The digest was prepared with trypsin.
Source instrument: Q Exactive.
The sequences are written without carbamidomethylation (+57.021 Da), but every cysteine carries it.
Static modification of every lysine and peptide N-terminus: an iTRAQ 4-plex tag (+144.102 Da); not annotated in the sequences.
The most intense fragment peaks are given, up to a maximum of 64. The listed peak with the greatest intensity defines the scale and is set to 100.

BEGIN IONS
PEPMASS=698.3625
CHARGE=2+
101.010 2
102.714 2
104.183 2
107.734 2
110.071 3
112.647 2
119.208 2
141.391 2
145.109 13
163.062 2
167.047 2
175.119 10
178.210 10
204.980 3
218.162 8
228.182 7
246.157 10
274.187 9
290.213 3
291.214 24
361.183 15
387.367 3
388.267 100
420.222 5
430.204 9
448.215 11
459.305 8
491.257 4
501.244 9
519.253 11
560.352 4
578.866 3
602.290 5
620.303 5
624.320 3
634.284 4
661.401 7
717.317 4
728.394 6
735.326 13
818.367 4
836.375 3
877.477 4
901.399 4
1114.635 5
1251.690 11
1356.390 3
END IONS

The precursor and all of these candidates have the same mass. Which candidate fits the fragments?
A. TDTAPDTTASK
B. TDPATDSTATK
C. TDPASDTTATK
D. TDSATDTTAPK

Choice D, TDSATDTTAPK.

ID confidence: 0.99
Assignments:
y2	388.267
y1	291.214
b2	361.183
b6	735.326
cleaved tag	145.109
b4	519.253
b3	448.215
b1	246.157
b4-H2O	501.244
y1-NH3	274.187
b3-H2O	430.204
y3	459.305
a1	218.162
y5	661.401
a3	420.222
b5	620.303
b5-H2O	602.290
b7-H2O	818.367
b6-H2O	717.317
a4	491.257
y4	560.352
y7	877.477
b7	836.375